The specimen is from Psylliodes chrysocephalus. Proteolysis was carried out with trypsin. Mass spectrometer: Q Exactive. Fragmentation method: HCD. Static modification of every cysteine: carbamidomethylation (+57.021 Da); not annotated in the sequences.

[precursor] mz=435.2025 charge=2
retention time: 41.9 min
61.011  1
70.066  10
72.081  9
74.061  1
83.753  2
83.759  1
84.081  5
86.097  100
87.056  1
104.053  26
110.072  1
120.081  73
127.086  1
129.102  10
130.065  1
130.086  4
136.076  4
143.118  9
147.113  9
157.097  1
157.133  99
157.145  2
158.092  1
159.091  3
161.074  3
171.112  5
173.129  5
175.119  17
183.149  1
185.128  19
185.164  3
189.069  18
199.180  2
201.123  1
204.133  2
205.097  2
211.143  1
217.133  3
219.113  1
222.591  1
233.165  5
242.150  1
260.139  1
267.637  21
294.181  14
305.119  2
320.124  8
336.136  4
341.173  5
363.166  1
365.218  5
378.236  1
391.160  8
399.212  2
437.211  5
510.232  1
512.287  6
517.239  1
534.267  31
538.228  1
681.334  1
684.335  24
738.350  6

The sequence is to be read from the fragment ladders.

With a charge of 2+, the precursor at m/z 435.2025 amounts to 868.390 Da as a neutral molecule.

y series (read from the C-terminus; start 19.018, water plus a proton):
y1 175.119: +156.101 = R
y3 437.211: +262.092 = a gap that could be D + F, or M + M
y4 534.267: +97.056 = P
y5 681.334: +147.067 = F
y6 738.350: +57.016 = G
From the final y ion to the whole peptide (MH+): 131.05 = M

The b ladder begins at 1.007 (a proton) and is read from the N-terminus:
b2 189.069: +188.062 = a gap that could be G + M, or S + T
b3 336.136: +147.067 = F

These singly charged ions give only part of the sequence: MGFP(262.092 Da)R.

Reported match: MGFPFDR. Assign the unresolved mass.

The gap of 262.092 is FD, calculated 262.095.
The whole peptide comes to 868.390 Da, against 868.390 measured.

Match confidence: good, 95%
Ion assignments: 175.119: y1, 437.211: y3, 534.267: y4, 267.637: y4++, 681.334: y5, 341.173: y5++, 738.350: y6, 189.069: b2, 336.136: b3, 158.092: y1-NH3, 517.239: y4-NH3, 161.074: a2, 70.066: imm P, 104.053: imm M, 120.081: imm F